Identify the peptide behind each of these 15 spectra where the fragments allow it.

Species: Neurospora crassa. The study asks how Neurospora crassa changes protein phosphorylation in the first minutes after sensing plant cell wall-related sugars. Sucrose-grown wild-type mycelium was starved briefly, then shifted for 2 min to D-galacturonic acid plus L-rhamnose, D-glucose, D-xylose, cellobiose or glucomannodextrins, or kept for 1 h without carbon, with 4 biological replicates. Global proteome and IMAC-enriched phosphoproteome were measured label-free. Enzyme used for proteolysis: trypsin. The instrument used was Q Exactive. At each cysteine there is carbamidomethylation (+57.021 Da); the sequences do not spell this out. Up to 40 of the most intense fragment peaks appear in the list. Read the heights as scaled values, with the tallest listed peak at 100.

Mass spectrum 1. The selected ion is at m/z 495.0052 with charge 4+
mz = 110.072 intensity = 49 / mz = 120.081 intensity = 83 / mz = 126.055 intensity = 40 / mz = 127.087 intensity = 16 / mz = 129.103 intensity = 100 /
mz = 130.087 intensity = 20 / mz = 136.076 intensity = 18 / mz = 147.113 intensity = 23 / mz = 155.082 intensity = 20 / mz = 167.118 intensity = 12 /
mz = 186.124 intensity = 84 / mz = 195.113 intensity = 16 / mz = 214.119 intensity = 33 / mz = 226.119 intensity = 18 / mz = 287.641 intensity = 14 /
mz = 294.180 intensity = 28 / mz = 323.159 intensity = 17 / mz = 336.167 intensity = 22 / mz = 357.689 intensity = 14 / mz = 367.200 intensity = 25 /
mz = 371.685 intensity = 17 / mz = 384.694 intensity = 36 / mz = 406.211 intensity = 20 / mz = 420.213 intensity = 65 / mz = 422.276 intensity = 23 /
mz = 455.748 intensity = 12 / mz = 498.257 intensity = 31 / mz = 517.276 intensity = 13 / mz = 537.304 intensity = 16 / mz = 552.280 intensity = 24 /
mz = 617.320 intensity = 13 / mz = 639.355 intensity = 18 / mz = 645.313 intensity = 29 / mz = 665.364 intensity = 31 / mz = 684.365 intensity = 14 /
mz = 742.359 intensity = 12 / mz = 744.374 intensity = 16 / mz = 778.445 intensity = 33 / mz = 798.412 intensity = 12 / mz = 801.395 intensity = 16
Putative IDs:
1) PPPPQHGGAVGPSNFDKFK | very strong, 99%
Elemental formula: C91H133N25O25
Calculated monoisotopic mass: 1975.9904 Da
Explained peaks: y1 +K at 147.113; y2 +F at 294.180; y3 +K at 422.276; y4 +D at 537.304; y5 +F at 684.365; y6 +N at 798.412; b2 +PP at 195.113; b5 +PPQ at 517.276; b8^2+ +HGG at 384.694; b9^2+ +A at 420.213; b11^2+ +VG at 498.257; y1-H2O at 129.103; y1-NH3 at 130.087; a2 at 167.118; internal GP-CO at 127.087; internal GP at 155.082; internal PQ at 226.119; Imm-H at 110.072; Imm-F at 120.081

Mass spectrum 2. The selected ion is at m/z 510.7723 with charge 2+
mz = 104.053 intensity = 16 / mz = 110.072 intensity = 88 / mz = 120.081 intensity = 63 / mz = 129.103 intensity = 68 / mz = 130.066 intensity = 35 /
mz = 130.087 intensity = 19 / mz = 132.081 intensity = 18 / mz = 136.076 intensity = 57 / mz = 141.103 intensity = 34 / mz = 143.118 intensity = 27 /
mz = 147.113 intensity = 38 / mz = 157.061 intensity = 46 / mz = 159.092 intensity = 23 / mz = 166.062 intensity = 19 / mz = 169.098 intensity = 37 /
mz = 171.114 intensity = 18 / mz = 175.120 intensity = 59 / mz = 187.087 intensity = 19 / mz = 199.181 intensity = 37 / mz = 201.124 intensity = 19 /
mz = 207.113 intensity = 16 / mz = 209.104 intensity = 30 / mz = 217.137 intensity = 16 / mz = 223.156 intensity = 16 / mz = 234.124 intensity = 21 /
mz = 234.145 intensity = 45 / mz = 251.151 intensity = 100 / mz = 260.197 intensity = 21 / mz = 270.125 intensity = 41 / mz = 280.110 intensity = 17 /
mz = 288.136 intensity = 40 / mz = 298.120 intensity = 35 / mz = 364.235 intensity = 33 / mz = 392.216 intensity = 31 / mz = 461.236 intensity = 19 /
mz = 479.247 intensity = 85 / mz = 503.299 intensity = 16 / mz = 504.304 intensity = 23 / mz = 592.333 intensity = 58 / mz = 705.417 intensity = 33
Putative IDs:
1) EWLLSGTSK | very strong, 99%
Elemental formula: C46H73N11O15
Calculated monoisotopic mass: 1019.5288 Da
Explained peaks: y1 +K at 147.113; y2 +S at 234.145; y4 +GT at 392.216; y5 +S at 479.247; y6 +L at 592.333; y7 +L at 705.417; y1-H2O at 129.103; y1-NH3 at 130.087; y5-H2O at 461.236; b2-H2O at 298.120; a2 at 288.136; Imm-W at 159.092

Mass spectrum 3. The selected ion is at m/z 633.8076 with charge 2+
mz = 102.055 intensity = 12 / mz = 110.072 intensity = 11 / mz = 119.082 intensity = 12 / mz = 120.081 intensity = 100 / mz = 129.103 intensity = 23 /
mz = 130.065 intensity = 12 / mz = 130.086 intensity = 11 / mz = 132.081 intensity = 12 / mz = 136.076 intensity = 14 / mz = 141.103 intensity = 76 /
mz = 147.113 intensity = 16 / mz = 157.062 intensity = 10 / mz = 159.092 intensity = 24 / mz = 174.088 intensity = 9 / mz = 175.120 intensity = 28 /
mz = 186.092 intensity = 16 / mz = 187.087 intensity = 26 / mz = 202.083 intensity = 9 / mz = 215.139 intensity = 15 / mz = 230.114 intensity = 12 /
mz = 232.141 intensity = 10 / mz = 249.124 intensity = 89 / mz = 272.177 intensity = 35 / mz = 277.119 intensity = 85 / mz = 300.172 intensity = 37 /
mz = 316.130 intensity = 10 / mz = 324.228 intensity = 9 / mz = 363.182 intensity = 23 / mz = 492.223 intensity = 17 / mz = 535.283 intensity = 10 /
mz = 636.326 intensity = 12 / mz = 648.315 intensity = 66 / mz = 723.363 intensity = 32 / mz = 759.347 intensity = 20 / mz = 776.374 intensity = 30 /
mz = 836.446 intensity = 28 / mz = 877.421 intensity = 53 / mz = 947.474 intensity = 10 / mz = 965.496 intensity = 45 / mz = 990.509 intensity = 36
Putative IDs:
1) FELTQGVEMGR | very strong, 99%
Elemental formula: C54H87N15O18S
Calculated monoisotopic mass: 1265.6074 Da
Explained peaks: y1 +R at 175.120; y2 +G at 232.141; y3 +M at 363.182; y4 +E at 492.223; y6 +GV at 648.315; y7 +Q at 776.374; y8 +T at 877.421; y9 +L at 990.509; b2 +FE at 277.119; y7-NH3 at 759.347; a2 at 249.124; internal LT at 215.139; internal TQ at 230.114; Imm-E at 102.055; Imm-F at 120.081

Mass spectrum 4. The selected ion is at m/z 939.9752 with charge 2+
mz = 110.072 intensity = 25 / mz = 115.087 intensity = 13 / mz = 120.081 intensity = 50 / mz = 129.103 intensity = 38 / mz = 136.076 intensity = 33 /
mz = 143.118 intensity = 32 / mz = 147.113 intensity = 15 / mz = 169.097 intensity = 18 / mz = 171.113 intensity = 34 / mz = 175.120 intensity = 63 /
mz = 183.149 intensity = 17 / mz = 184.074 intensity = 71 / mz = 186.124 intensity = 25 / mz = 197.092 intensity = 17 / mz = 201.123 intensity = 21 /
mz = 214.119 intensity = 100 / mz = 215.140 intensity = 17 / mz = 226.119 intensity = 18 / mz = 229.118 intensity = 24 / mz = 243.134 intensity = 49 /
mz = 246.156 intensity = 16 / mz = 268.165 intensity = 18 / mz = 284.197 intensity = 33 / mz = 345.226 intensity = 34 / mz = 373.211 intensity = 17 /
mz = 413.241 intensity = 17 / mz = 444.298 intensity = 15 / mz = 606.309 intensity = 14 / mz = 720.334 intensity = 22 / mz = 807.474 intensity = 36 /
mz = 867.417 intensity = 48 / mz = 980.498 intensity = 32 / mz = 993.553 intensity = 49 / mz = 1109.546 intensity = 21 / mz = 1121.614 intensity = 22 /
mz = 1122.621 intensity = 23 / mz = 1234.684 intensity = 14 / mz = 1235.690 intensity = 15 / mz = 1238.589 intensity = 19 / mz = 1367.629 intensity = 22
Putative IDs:
1) GILEVEEEIFNSCIAR | strong, 90%
Elemental formula: C81H131N21O28S
Calculated monoisotopic mass: 1877.9193 Da
Explained peaks: y1 +R at 175.120; y2 +A at 246.156; y5 +SCI at 606.309; y7 +FN at 867.417; y8 +I at 980.498; y9 +E at 1109.546; y10 +E at 1238.589; y11 +E at 1367.629; b2 +GI at 171.113; b3 +L at 284.197; b4 +E at 413.241; a2 at 143.118; Imm-F at 120.081

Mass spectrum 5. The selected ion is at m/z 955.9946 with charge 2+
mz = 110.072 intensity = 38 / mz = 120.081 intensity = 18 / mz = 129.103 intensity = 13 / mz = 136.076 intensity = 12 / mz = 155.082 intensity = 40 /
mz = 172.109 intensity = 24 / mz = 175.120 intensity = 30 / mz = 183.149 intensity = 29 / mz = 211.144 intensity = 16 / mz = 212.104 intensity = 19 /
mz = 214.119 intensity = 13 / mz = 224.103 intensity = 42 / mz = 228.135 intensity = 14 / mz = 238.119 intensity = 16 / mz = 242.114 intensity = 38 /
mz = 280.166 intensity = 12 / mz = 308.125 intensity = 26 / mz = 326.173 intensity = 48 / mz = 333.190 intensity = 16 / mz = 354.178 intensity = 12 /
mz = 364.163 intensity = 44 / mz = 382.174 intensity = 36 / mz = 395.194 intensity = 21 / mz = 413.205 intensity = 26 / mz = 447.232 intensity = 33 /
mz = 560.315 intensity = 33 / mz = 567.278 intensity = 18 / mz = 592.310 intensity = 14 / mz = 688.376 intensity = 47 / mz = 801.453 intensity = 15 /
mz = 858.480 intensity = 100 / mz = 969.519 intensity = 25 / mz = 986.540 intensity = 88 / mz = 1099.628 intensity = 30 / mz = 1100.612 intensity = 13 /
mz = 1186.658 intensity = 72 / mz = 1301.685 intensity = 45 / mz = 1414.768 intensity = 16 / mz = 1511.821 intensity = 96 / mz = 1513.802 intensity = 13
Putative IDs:
1) TGPGSPLDSIQGLQLNGTR | very strong, 99%
Elemental formula: C80H135N25O29
Calculated monoisotopic mass: 1909.9858 Da
Explained peaks: y1 +R at 175.120; y3 +GT at 333.190; y4 +N at 447.232; y5 +L at 560.315; y6 +Q at 688.376; y7 +L at 801.453; y8 +G at 858.480; y9 +Q at 986.540; y10 +I at 1099.628; y11 +S at 1186.658; y12 +D at 1301.685; y13 +L at 1414.768; y14 +P at 1511.821; y9-NH3 at 969.519; b3-H2O at 238.119; b5-H2O at 382.174; b7-H2O at 592.310; a3 at 228.135; internal GP at 155.082; internal PL-CO at 183.149; internal PL at 211.144; internal GPG at 212.104; internal PGS-H2O at 224.103; internal PGS at 242.114; internal PLD at 326.173; internal SPLD at 413.205; internal PGSPLD at 567.278

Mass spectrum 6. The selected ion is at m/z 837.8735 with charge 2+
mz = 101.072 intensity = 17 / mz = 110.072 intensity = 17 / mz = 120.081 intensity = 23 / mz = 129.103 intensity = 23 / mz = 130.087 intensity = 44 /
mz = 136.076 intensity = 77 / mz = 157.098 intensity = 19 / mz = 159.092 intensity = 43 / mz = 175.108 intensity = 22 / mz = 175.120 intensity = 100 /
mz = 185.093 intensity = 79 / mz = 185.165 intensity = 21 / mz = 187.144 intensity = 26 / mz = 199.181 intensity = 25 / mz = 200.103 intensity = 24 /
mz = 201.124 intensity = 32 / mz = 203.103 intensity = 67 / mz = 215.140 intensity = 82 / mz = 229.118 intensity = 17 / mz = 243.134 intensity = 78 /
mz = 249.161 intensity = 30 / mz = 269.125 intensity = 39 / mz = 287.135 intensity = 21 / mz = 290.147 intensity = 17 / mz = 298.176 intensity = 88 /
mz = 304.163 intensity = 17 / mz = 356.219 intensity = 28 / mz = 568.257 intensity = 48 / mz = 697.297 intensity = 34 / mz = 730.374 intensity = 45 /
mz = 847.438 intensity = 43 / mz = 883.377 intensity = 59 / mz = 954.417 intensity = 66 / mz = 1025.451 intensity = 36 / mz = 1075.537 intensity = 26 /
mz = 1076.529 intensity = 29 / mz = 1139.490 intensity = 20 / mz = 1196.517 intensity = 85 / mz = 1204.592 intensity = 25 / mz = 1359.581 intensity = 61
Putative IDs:
1) TTIYGNAAWEFMDR | strong, 90%
Elemental formula: C75H107N19O23S
Calculated monoisotopic mass: 1673.7508 Da
Explained peaks: y1 +R at 175.120; y2 +D at 290.147; y4 +FM at 568.257; y5 +E at 697.297; y6 +W at 883.377; y7 +A at 954.417; y8 +A at 1025.451; y9 +N at 1139.490; y10 +G at 1196.517; y11 +Y at 1359.581; b2 +TT at 203.103; b2-H2O at 185.093; b3-H2O at 298.176; a2 at 175.108; internal TI-CO at 187.144; internal TI at 215.140; Imm-F at 120.081; Imm-Y at 136.076; Imm-W at 159.092

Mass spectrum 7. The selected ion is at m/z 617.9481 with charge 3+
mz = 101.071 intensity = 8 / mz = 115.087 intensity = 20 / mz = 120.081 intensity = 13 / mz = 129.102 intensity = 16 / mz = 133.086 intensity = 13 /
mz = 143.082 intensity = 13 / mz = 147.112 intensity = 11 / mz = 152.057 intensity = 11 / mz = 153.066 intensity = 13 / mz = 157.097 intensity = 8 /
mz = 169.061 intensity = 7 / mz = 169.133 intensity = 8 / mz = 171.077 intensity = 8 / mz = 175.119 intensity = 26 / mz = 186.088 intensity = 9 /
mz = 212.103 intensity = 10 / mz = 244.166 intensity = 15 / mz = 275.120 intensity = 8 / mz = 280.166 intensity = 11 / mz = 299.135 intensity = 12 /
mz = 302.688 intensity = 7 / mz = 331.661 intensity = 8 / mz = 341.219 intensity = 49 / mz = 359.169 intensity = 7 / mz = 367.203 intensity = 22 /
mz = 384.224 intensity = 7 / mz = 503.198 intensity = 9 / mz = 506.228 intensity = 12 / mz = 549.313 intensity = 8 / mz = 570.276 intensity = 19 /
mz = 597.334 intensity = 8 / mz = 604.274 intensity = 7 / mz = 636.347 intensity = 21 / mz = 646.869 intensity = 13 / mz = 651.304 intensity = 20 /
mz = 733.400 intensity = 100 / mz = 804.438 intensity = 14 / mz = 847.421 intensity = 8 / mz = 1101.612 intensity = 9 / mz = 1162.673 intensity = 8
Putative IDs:
1) AAS[+79.9663]FSGTGTSTAPSNIFR | very weak, 35%
2) AASFSGTGTS[+79.9663]TAPSNIFR | very weak, 20%
3) AASFSGTGT[+79.9663]STAPSNIFR | very weak, 15%
4) AASFS[+79.9663]GTGTSTAPSNIFR | very weak, 15%
Same sequence; the site is what is uncertain.
Explained peaks for the first candidate: y1 +R at 175.119; y4 +NIF at 549.313; y5 +S at 636.347; y6 +P at 733.400; y6^2+ at 367.203; y7 +A at 804.438; b2 +AA at 143.082; b3-H3PO4 at 212.103; b4-H3PO4 at 359.169; b7-H3PO4 at 604.274; a2 at 115.087; internal PSN at 299.135; Imm-F at 120.081

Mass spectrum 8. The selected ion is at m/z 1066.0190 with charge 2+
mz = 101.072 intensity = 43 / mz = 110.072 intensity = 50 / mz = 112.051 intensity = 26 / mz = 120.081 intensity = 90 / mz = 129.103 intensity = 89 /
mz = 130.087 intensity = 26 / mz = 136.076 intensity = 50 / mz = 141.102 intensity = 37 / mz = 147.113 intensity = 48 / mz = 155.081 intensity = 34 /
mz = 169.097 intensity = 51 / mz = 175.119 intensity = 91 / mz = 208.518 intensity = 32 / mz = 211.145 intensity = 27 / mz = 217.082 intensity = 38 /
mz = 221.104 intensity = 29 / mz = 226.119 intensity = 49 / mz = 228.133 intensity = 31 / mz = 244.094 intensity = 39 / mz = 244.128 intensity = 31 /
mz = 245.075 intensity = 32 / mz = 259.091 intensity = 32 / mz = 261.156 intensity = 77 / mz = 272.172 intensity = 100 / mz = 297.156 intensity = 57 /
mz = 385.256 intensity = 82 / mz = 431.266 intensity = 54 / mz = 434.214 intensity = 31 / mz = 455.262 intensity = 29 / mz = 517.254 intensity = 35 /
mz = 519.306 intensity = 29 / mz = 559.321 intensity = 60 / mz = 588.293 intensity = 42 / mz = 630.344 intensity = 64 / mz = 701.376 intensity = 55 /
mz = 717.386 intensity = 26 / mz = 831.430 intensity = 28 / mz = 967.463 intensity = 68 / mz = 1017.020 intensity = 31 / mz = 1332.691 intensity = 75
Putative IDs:
1) IPAQHT[+79.9663]APGTFVNSAGAGLNK | strong, 90%
Elemental formula: C90H144N27O31P
Calculated monoisotopic mass: 2130.0259 Da
Explained peaks: y1 +K at 147.113; y2 +N at 261.156; y4 +GL at 431.266; y6 +GA at 559.321; y8 +SA at 717.386; y9 +N at 831.430; y14 at 1332.691; b2 +IP at 211.145; y1-H2O at 129.103; y1-NH3 at 130.087; y2-NH3 at 244.128; b6-H3PO4 at 630.344; b7-H3PO4 at 701.376; precursor-H3PO4^2+ at 1017.020; internal APG at 226.119; internal PAQ at 297.156; internal PAQH at 434.214; Imm-Q at 101.072; Imm-H at 110.072; Imm-F at 120.081

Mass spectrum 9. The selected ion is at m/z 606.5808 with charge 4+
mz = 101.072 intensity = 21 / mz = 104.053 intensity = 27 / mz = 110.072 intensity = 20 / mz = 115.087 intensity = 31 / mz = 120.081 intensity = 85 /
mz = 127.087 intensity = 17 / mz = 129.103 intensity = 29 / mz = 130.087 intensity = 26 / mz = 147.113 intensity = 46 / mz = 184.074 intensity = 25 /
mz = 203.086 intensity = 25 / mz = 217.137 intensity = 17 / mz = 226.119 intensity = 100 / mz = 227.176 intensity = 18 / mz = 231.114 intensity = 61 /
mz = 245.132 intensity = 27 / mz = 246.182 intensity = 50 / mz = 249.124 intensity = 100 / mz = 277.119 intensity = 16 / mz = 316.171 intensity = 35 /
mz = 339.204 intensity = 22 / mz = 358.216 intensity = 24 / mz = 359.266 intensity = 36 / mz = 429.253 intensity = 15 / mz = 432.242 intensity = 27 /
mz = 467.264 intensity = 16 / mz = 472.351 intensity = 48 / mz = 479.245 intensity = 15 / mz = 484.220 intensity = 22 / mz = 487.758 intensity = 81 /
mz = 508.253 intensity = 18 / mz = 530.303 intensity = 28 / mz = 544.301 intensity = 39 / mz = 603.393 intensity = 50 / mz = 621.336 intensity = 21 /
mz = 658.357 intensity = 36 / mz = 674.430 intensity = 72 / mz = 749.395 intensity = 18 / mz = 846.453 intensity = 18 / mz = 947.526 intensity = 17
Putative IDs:
1) EFPQLQLEHQLIDSAAMLLVK | strong, 90%
Elemental formula: C110H179N27O32S
Calculated monoisotopic mass: 2422.2930 Da
Explained peaks: y1 +K at 147.113; y2 +V at 246.182; y3 +L at 359.266; y4 +L at 472.351; y5 +M at 603.393; y6 +A at 674.430; y9 +DSA at 947.526; b2 +EF at 277.119; y1-H2O at 129.103; y1-NH3 at 130.087; b4-H2O at 484.220; a2 at 249.124; internal AM at 203.086; internal ML-CO at 217.137; internal PQ at 226.119; internal LI at 227.176; internal ML at 245.132; internal AML at 316.171; internal PQL at 339.204; internal MLL at 358.216; internal AMLL at 429.253; internal PQLQ at 467.264; internal QLEH at 508.253; Imm-Q at 101.072; Imm-M at 104.053; Imm-H at 110.072; Imm-F at 120.081

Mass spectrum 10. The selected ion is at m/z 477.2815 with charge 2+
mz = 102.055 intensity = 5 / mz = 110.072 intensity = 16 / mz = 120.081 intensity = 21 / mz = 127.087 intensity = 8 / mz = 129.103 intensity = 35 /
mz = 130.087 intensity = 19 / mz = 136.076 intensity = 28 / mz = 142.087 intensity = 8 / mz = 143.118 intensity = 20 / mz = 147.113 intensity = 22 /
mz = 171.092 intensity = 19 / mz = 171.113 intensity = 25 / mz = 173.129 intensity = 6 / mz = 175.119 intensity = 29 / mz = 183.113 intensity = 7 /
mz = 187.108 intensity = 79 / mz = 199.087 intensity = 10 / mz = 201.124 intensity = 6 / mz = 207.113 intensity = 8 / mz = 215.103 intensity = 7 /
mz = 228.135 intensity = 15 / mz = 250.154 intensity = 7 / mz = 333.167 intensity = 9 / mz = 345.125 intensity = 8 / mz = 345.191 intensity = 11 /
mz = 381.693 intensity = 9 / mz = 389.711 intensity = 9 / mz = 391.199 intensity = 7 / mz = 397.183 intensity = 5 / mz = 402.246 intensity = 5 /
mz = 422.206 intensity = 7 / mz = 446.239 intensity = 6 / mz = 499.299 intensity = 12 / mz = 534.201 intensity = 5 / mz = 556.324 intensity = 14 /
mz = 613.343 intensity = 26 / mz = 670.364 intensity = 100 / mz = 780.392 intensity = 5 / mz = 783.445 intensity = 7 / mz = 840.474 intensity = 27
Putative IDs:
1) LGLGGGPGAVR | very strong, 99%
Elemental formula: C41H72N14O12
Calculated monoisotopic mass: 952.5454 Da
Explained peaks: y1 +R at 175.119; y4 +GAV at 402.246; y5 +P at 499.299; y5^2+ at 250.154; y6 +G at 556.324; y7 +G at 613.343; y8 +G at 670.364; y9 +L at 783.445; y10 +G at 840.474; b2 +LG at 171.113; a2 at 143.118; internal GLG at 228.135

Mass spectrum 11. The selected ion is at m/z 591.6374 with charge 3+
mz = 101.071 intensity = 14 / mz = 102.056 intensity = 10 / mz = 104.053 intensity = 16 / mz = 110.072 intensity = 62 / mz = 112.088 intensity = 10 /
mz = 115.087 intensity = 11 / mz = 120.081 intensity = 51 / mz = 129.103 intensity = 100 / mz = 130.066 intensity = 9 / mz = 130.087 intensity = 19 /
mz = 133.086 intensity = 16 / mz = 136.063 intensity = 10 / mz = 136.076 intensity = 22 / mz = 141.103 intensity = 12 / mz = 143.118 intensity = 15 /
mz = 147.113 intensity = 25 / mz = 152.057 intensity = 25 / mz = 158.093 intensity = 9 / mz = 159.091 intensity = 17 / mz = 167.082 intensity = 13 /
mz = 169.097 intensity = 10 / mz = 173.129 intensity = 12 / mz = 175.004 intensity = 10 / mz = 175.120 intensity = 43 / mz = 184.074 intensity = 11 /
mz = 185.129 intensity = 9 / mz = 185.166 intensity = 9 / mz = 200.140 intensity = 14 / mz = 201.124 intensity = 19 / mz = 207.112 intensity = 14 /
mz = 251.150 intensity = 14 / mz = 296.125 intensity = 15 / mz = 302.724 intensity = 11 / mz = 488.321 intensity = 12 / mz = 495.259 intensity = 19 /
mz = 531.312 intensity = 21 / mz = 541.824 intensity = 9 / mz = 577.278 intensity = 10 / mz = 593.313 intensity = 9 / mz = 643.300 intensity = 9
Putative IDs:
1) KTS[+79.9663]SVEPPEHIISLR | very weak, 20%
2) KT[+79.9663]SSVEPPEHIISLR | very weak, 20%
3) KTSS[+79.9663]VEPPEHIISLR | very weak, 15%
Same sequence; the site is what is uncertain.
Explained peaks for the first candidate: y1 +R at 175.120; y4 +ISL at 488.321; y9^2+ at 531.312; b11^2+ at 643.300; y1-NH3 at 158.093; Imm-E at 102.056; Imm-H at 110.072; Imm-R-NH3 at 112.088

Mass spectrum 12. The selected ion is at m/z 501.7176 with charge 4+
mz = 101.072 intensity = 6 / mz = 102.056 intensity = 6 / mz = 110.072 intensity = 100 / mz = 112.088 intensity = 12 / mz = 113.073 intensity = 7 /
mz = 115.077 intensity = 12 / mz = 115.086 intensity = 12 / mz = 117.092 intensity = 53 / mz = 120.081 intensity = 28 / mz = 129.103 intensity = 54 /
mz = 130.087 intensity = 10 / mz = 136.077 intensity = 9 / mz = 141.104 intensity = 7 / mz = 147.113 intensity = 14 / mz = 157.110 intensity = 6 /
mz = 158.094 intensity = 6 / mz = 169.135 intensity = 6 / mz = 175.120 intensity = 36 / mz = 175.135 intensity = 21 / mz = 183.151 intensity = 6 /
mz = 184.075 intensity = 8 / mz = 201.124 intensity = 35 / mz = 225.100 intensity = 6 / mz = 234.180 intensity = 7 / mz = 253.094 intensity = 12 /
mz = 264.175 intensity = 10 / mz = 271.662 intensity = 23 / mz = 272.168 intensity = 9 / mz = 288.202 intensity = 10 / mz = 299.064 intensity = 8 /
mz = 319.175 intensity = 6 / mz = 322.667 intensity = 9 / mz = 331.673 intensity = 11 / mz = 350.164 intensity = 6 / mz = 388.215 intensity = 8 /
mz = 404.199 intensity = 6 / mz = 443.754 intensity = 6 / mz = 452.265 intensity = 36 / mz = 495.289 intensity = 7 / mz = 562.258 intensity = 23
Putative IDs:
1) S[+79.9663]RSFGVDHQGPGHGGESGR | very weak, 35%
2) SRS[+79.9663]FGVDHQGPGHGGESGR | very weak, 25%
Same sequence; the site is what is uncertain.
Explained peaks for the first candidate: y1 +R at 175.120; y3 +SG at 319.175; y6 +GGE at 562.258; y7^2+ +H at 350.164; y1-H2O at 157.110; y1-NH3 at 158.094; Imm-Q at 101.072; Imm-E at 102.056; Imm-H at 110.072; Imm-R-NH3 at 112.088; Imm-F at 120.081

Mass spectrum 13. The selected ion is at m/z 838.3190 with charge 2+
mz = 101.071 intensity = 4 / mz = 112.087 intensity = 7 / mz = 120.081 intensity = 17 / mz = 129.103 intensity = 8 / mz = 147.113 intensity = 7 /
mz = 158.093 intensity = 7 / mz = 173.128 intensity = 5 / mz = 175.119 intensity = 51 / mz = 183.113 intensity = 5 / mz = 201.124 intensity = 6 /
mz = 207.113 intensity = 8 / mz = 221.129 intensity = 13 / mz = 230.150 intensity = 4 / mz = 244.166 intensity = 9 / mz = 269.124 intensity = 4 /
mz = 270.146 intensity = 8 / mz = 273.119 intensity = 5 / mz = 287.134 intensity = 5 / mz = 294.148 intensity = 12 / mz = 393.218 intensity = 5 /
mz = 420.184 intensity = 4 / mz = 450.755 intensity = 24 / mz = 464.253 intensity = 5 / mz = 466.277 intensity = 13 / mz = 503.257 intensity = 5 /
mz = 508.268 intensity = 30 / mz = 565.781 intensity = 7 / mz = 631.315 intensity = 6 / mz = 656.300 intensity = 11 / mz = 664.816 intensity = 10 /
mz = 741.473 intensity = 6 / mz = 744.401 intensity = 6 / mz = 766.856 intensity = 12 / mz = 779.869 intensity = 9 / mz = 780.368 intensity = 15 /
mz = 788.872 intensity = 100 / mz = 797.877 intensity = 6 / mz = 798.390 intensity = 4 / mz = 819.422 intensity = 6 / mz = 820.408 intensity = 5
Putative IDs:
1) LSSFAS[+79.9663]DDS[+79.9663]AAAVM[+15.9949]K | very weak, 35%
2) LSS[+79.9663]FASDDS[+79.9663]AAAVM[+15.9949]K | very weak, 25%
3) LSS[+79.9663]FAS[+79.9663]DDSAAAVM[+15.9949]K | very weak, 20%
Same sequence; the site is what is uncertain.
Explained peaks for the first candidate: y1 +K at 147.113; y2 +M[+15.9949] at 294.148; y3 +V at 393.218; y4 +A at 464.253; b2 +LS at 201.124; y1-H2O at 129.103; y2-CH4SO at 230.150; b2-H2O at 183.113; b3-H2O at 270.146; a2 at 173.128; Imm-F at 120.081

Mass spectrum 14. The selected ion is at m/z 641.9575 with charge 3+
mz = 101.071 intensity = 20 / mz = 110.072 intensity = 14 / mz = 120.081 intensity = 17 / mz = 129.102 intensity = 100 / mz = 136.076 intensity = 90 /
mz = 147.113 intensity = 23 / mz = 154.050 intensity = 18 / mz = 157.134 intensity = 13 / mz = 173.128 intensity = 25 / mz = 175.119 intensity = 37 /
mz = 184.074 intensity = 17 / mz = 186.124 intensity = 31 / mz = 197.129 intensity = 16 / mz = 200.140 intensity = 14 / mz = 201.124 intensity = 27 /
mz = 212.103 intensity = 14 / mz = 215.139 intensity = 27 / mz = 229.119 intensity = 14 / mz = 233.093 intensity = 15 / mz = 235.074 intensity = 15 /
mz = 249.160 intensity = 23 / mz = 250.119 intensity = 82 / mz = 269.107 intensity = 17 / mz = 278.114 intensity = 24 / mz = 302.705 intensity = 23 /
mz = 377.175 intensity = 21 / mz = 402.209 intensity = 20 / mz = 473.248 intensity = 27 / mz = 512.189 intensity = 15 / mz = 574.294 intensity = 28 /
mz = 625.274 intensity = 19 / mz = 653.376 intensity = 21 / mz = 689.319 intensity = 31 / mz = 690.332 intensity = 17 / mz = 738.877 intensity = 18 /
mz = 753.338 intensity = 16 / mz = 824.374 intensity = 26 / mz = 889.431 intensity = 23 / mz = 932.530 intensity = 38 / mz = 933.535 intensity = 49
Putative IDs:
1) MHQDIQALSLDTAASS[+79.9663]R | weak, 50%
2) MHQDIQALSLDTAAS[+79.9663]SR | weak, 45%
Same sequence; the site is what is uncertain.
Explained peaks for the first candidate: y1 +R at 175.119; b2 +MH at 269.107; b4 +QD at 512.189; b5 +I at 625.274; b6 +Q at 753.338; b6^2+ at 377.175; b7 +A at 824.374; y4-H3PO4 at 402.209; y5-H3PO4 at 473.248; y6-H3PO4 at 574.294; y7-H3PO4 at 689.319; y9-H3PO4 at 889.431; Imm-Q at 101.071; Imm-H at 110.072

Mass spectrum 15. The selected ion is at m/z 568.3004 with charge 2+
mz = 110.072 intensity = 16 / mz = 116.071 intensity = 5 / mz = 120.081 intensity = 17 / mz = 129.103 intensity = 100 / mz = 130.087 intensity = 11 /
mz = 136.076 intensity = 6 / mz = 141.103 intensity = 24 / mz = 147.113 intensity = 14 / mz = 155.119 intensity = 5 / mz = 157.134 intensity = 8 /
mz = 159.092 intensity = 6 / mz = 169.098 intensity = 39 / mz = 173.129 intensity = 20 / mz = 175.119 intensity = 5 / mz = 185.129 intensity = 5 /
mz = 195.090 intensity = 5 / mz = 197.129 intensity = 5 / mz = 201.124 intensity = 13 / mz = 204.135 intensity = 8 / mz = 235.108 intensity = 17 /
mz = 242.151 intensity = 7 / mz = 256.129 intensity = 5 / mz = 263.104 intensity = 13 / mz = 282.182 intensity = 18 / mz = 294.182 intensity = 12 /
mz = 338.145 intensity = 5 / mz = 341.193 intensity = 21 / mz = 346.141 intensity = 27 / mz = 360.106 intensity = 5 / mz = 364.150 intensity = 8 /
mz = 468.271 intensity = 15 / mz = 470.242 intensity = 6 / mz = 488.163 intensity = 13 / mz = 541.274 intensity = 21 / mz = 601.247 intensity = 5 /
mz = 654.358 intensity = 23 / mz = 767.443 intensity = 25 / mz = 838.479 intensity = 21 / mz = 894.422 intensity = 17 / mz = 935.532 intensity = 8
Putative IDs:
1) LKDDEQIFK | strong, 90%
Elemental formula: C51H82N12O17
Calculated monoisotopic mass: 1134.5921 Da
Explained peaks: y1 +K at 147.113; y2 +F at 294.182; y7 at 894.422; y1-H2O at 129.103; y1-NH3 at 130.087; Imm-F at 120.081